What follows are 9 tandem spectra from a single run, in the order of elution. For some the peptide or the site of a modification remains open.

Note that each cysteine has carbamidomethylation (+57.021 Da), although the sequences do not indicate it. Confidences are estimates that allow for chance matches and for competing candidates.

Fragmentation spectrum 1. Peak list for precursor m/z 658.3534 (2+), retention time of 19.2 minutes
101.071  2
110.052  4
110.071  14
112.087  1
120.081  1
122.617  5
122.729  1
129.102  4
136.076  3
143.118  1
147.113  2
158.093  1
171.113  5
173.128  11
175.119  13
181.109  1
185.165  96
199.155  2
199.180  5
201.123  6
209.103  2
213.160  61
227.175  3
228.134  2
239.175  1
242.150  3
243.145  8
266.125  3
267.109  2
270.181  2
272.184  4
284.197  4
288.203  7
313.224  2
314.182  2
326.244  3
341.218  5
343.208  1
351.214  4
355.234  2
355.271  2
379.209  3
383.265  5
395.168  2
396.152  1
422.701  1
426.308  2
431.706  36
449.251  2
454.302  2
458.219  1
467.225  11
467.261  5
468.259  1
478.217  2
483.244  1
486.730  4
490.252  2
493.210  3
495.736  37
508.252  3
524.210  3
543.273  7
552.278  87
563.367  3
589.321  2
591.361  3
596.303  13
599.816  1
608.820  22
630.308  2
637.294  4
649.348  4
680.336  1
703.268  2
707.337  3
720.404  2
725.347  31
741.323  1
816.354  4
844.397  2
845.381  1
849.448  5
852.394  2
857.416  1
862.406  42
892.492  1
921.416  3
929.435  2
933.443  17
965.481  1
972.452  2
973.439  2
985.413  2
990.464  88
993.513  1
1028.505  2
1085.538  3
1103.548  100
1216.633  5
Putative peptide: no confident match

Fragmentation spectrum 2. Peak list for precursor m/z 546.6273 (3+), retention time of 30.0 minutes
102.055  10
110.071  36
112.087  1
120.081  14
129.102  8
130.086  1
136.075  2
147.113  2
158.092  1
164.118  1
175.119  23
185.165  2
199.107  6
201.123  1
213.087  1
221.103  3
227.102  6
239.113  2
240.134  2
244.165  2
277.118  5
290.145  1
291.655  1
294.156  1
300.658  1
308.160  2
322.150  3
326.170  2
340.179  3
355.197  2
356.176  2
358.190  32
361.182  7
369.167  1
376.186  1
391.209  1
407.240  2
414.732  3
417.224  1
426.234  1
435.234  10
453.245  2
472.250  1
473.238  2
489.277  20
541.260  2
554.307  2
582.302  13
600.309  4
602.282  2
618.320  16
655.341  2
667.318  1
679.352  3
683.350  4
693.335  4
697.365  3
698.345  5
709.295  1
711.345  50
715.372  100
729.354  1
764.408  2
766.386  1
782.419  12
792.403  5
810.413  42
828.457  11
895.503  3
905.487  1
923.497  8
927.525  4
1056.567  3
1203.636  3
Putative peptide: HTT[Dehydrated]IFEVLPEKADR [favoured]; or HT[Dehydrated]TIFEVLPEKADR [outside chance]
Peak identities, assuming the first: 175.119 -> y1; 290.145 -> y2; 361.182 -> y3; 489.277 -> y4; 618.320 -> y5; 715.372 -> y6; 358.190 -> y6^2+; 828.457 -> y7; 414.732 -> y7^2+; 927.525 -> y8; 1056.567 -> y9; 1203.636 -> y10; 239.113 -> b2; 322.150 -> b3; 435.234 -> b4; 582.302 -> b5; 291.655 -> b5^2+; 711.345 -> b6; 356.176 -> b6^2+; 810.413 -> b7; 923.497 -> b8; 158.092 -> y1-NH3; 472.250 -> y4-NH3; 600.309 -> y5-H2O; 300.658 -> y5-H2O^2+; 697.365 -> y6-H2O; 698.345 -> y6-NH3; 221.103 -> b2-H2O; 417.224 -> b4-H2O; 693.335 -> b6-H2O; 792.403 -> b7-H2O; 905.487 -> b8-H2O; 453.245 -> b8-H2O^2+; 294.156 -> a3; 407.240 -> a4; 554.307 -> a5; 683.350 -> a6; 782.419 -> a7; 895.503 -> a8; 199.107 -> int PE-CO; 227.102 -> int PE; 277.118 -> int FE; 355.197 -> int PEK; 376.186 -> int FEV; 426.234 -> int PEKA; 473.238 -> int T[Dehydrated]IFE; 541.260 -> int PEKAD; 102.055 -> imm. E; 110.071 -> imm. H; 112.087 -> imm. R-NH3; 120.081 -> imm. F

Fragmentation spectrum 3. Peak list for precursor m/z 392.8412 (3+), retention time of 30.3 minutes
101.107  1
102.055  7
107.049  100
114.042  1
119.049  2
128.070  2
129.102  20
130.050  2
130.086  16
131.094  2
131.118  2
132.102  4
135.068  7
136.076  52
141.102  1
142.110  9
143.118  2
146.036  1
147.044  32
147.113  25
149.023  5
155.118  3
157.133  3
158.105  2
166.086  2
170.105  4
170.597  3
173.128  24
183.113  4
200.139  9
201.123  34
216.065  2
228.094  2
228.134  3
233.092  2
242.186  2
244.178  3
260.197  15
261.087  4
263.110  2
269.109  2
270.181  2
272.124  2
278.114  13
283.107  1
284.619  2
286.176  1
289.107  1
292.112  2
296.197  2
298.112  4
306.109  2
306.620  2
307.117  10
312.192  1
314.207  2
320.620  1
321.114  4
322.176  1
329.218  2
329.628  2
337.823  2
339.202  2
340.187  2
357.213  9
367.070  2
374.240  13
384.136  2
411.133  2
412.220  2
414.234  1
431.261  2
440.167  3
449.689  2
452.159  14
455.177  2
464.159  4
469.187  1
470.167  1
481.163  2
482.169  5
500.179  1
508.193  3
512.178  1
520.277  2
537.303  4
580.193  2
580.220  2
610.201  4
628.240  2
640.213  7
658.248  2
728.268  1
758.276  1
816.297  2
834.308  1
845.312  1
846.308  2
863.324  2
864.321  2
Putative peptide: LSISGEYNLK + an iron(III) ion in place of three protons (+52.911 Da) (site open) [probable]
Peak identities: 147.113 -> y1; 260.197 -> y2; 374.240 -> y3; 537.303 -> y4; 201.123 -> b2; 314.207 -> b3; 640.213 -> b6; 129.102 -> y1-H2O; 130.086 -> y1-NH3; 242.186 -> y2-H2O; 357.213 -> y3-NH3; 520.277 -> y4-NH3; 183.113 -> b2-H2O; 296.197 -> b3-H2O; 173.128 -> a2; 101.107 -> imm. K; 136.076 -> imm. Y

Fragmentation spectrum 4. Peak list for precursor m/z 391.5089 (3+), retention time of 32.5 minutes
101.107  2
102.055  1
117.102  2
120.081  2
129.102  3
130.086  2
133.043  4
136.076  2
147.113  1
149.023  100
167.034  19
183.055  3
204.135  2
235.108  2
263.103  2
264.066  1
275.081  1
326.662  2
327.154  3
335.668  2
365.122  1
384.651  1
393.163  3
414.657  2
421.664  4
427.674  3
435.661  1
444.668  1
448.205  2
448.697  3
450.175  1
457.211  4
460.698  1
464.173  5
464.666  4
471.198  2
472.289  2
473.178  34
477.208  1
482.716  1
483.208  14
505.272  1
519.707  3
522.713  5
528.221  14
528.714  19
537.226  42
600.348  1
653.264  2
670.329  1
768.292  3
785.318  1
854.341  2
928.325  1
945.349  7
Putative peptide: unknown

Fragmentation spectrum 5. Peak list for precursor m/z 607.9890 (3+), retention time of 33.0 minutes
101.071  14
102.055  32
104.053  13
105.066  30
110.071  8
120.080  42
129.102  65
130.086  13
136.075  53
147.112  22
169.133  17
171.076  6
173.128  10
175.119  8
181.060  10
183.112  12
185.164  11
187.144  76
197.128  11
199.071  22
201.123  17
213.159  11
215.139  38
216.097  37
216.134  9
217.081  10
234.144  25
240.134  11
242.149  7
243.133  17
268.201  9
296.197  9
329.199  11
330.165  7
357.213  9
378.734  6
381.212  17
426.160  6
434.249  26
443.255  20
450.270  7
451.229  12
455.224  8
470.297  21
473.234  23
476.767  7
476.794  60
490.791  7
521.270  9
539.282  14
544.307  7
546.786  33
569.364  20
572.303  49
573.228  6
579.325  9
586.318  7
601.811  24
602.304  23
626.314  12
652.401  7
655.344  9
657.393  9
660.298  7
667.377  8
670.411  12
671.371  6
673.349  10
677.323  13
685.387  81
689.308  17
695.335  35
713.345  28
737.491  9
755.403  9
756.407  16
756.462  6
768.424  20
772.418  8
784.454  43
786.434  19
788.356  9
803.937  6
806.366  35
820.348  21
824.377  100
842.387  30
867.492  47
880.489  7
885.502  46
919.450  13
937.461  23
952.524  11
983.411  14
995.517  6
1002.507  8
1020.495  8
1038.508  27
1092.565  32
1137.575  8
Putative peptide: SQKEVLVTIES[Dehydrated]SGTFSK [favoured]; or SQKEVLVTIE[Dehydrated]SSGTFSK [outside chance]
Peak identities, assuming the first: 147.112 -> y1; 234.144 -> y2; 381.212 -> y3; 539.282 -> y5; 626.314 -> y6; 695.335 -> y7; 824.377 -> y8; 937.461 -> y9; 1038.508 -> y10; 1137.575 -> y11; 803.937 -> y15^2+; 216.097 -> b2; 473.234 -> b4; 572.303 -> b5; 685.387 -> b6; 784.454 -> b7; 885.502 -> b8; 443.255 -> b8^2+; 129.102 -> y1-H2O; 130.086 -> y1-NH3; 216.134 -> y2-H2O; 521.270 -> y5-H2O; 677.323 -> y7-H2O; 806.366 -> y8-H2O; 919.450 -> y9-H2O; 1020.495 -> y10-H2O; 199.071 -> b2-NH3; 455.224 -> b4-H2O; 667.377 -> b6-H2O; 867.492 -> b8-H2O; 434.249 -> b8-H2O^2+; 490.791 -> b9-H2O^2+; 544.307 -> a5; 657.393 -> a6; 756.462 -> a7; 173.128 -> int VT-CO; 183.112 -> int VT-H2O; 185.164 -> int VL-CO; 187.144 -> int TI-CO; 197.128 -> int TI-H2O; 201.123 -> int VT; 213.159 -> int VL; 215.139 -> int TI; 243.133 -> int IE; 357.213 -> int KEV; 470.297 -> int KEVL; 101.071 -> imm. Q; 102.055 -> imm. E; 120.080 -> imm. F

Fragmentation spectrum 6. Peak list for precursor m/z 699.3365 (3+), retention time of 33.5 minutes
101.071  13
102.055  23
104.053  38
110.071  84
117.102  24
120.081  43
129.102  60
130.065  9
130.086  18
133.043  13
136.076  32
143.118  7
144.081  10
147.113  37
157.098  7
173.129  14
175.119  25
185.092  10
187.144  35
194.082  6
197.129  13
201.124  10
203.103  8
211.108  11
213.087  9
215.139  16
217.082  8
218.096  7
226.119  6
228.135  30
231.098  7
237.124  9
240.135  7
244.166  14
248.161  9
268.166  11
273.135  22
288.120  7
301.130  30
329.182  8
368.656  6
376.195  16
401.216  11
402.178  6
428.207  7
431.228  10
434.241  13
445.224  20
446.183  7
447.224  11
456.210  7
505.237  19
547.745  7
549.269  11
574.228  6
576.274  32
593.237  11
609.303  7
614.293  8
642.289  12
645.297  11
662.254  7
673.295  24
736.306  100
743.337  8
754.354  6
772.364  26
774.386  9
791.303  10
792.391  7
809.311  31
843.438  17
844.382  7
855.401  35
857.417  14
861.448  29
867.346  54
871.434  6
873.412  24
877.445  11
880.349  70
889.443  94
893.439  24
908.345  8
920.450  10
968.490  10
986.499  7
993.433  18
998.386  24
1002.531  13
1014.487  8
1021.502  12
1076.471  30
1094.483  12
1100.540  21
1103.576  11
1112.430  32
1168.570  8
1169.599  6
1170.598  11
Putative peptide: HYYESEALTIPSK[Formyl]DWTK [uncertain]; or HYYESEALTIPS[Formyl]KDWTK [outside chance]
Peak identities, assuming the first: 147.113 -> y1; 248.161 -> y2; 434.241 -> y3; 549.269 -> y4; 792.391 -> y6; 889.443 -> y7; 445.224 -> y7^2+; 1002.531 -> y8; 1103.576 -> y9; 301.130 -> b2; 593.237 -> b4; 809.311 -> b6; 880.349 -> b7; 993.433 -> b8; 1094.483 -> b9; 547.745 -> b9^2+; 129.102 -> y1-H2O; 130.086 -> y1-NH3; 871.434 -> y7-H2O; 446.183 -> b3-H2O; 288.120 -> b4-H2O^2+; 662.254 -> b5-H2O; 791.303 -> b6-H2O; 1076.471 -> b9-H2O; 273.135 -> a2; 456.210 -> int PSK[Formyl]D; 642.289 -> int PSK[Formyl]DW; 743.337 -> int PSK[Formyl]DWT; 102.055 -> imm. E; 110.071 -> imm. H; 136.076 -> imm. Y

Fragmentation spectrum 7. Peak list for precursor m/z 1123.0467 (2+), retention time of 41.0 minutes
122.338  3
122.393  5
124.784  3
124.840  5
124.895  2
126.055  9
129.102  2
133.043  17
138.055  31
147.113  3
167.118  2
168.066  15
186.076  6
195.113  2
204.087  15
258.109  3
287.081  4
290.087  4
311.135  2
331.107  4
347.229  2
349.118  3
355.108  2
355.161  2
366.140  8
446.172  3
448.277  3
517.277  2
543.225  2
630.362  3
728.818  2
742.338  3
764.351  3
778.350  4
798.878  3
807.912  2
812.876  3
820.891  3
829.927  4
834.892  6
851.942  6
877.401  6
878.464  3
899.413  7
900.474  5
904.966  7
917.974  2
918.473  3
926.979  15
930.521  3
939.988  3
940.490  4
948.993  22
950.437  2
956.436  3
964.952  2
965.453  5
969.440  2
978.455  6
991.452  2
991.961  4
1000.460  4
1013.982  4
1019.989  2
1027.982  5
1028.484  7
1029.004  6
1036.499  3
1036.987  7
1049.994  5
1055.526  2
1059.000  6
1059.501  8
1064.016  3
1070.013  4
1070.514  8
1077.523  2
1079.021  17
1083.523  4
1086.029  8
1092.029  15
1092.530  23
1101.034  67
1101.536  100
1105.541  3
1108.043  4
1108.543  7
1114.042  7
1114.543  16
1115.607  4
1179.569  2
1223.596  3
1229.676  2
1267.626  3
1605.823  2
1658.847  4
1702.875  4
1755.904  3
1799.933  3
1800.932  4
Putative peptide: TSCPPPPQIPNTQVIETTVK plus a calcium ion in place of two protons (+37.947 Da), site not determined [uncertain]
Peak identities: 147.113 -> y1; 347.229 -> y3; 448.277 -> y4; 1267.626 -> y11; 1605.823 -> y14; 1702.875 -> y15; 851.942 -> y15^2+; 1799.933 -> y16; 900.474 -> y16^2+; 948.993 -> y17^2+; 1029.004 -> y18^2+; 349.118 -> b3; 446.172 -> b4; 543.225 -> b5; 129.102 -> y1-H2O; 939.988 -> y17-H2O^2+; 940.490 -> y17-NH3^2+; 1064.016 -> y19-NH3^2+; 331.107 -> b3-H2O; 1114.042 -> prec-H2O^2+; 1114.543 -> prec-NH3^2+; 133.043 -> imm. C(cam); 1800.932 -> y16 isotope

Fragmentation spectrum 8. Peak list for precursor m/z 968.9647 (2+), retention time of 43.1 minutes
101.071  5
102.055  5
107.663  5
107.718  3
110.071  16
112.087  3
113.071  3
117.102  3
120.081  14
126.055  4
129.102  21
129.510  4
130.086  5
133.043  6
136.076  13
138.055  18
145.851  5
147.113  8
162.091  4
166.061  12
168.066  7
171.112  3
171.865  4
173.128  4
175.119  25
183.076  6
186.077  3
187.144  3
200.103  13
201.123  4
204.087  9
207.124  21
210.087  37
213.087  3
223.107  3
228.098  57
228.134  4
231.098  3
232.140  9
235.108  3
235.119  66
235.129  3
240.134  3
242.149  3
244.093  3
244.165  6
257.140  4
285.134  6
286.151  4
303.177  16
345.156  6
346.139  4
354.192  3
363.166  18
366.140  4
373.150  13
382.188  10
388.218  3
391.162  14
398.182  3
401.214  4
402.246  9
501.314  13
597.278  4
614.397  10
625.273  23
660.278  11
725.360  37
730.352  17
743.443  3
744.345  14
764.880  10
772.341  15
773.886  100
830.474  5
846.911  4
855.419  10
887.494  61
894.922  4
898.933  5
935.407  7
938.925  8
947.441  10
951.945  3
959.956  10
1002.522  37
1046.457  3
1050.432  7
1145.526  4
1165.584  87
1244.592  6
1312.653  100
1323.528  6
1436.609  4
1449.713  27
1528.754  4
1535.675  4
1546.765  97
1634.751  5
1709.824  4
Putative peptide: [Delta:H(2)C(2)]-NSYPHFYDGSEIVVAGR [probable]
Theoretical neutral mass: 1935.9115 Da
Peak identities: 175.119 -> y1; 232.140 -> y2; 303.177 -> y3; 402.246 -> y4; 501.314 -> y5; 614.397 -> y6; 743.443 -> y7; 830.474 -> y8; 887.494 -> y9; 1002.522 -> y10; 1165.584 -> y11; 1312.653 -> y12; 1449.713 -> y13; 725.360 -> y13^2+; 1546.765 -> y14; 773.886 -> y14^2+; 1709.824 -> y15; 855.419 -> y15^2+; 898.933 -> y16^2+; 228.098 -> b2; 391.162 -> b3; 625.273 -> b5; 772.341 -> b6; 935.407 -> b7; 1050.432 -> b8; 1323.528 -> b11; 1436.609 -> b12; 1535.675 -> b13; 1634.751 -> b14; 286.151 -> y3-NH3; 1528.754 -> y14-H2O; 764.880 -> y14-H2O^2+; 846.911 -> y15-NH3^2+; 210.087 -> b2-H2O; 373.150 -> b3-H2O; 113.071 -> a1; 200.103 -> a2; 363.166 -> a3; 597.278 -> a5; 744.345 -> a6; 959.956 -> prec-H2O^2+; 171.112 -> int VA; 207.124 -> int PH-CO; 228.134 -> int VAG; 235.119 -> int PH; 257.140 -> int HF-CO; 285.134 -> int HF; 382.188 -> int PHF; 398.182 -> int YPH; 660.278 -> int PHFYD; 102.055 -> imm. E; 110.071 -> imm. H; 112.087 -> imm. R-NH3; 120.081 -> imm. F; 136.076 -> imm. Y

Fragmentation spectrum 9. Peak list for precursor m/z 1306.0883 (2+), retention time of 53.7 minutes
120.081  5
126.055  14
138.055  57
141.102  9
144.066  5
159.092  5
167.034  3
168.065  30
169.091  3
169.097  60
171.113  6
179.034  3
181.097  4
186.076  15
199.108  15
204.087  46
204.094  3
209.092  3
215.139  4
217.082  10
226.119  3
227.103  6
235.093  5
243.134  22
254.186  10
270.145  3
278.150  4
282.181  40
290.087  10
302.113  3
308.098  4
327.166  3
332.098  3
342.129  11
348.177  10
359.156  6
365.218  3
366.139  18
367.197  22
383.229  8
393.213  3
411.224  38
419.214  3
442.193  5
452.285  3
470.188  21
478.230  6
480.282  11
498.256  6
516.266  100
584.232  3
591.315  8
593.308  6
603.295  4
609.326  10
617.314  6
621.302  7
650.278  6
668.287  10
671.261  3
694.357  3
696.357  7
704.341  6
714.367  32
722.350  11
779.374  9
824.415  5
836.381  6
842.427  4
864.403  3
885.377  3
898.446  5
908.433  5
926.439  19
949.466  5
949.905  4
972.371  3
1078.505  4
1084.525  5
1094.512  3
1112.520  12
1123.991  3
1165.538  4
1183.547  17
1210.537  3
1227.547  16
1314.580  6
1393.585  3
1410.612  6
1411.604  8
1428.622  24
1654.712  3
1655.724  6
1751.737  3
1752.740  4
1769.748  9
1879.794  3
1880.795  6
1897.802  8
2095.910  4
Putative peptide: FTD[Dehydrated]KFTGFWDSNPEDQPTPAIES [uncertain]; or FT[Dehydrated]DKFTGFWDSNPEDQPTPAIES [outside chance]
Peak identities, assuming the first: 235.093 -> y2; 348.177 -> y3; 419.214 -> y4; 516.266 -> y5; 617.314 -> y6; 714.367 -> y7; 842.427 -> y8; 1183.547 -> y11; 621.302 -> b5; 722.350 -> b6; 779.374 -> b7; 926.439 -> b8; 1112.520 -> b9; 1227.547 -> b10; 1314.580 -> b11; 1428.622 -> b12; 1654.712 -> b14; 1769.748 -> b15; 885.377 -> b15^2+; 1897.802 -> b16; 2095.910 -> b18; 217.082 -> y2-H2O; 498.256 -> y5-H2O; 696.357 -> y7-H2O; 824.415 -> y8-H2O; 1165.538 -> y11-H2O; 603.295 -> b5-H2O; 704.341 -> b6-H2O; 908.433 -> b8-H2O; 1094.512 -> b9-H2O; 1410.612 -> b12-H2O; 1411.604 -> b12-NH3; 1751.737 -> b15-H2O; 1879.794 -> b16-H2O; 1123.991 -> b20-NH3^2+; 593.308 -> a5; 694.357 -> a6; 898.446 -> a8; 1084.525 -> a9; 270.145 -> int TPA; 282.181 -> int PAI; 327.166 -> int TD[Dehydrated]K; 342.129 -> int PED; 367.197 -> int PTPA; 383.229 -> int TPAI; 411.224 -> int PAIE; 442.193 -> int DQPT; 470.188 -> int PEDQ; 480.282 -> int PTPAI; 609.326 -> int PTPAIE; 668.287 -> int PEDQPT; 120.081 -> imm. F; 159.092 -> imm. W; 1655.724 -> b14 isotope; 1752.740 -> b15-H2O isotope; 1880.795 -> b16-H2O isotope

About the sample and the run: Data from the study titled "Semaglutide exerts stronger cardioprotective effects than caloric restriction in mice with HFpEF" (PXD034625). The biological source of the sample is Mus musculus. Aged female mice were fed a high-fat diet with angiotensin II infusion to model HFpEF, then treated with semaglutide, vehicle or pair feeding, and compared with chow controls. Left ventricle and plasma proteomes were measured. Recorded for this sample: material: blood plasma. The digest was prepared with trypsin. Precursors were fragmented using HCD.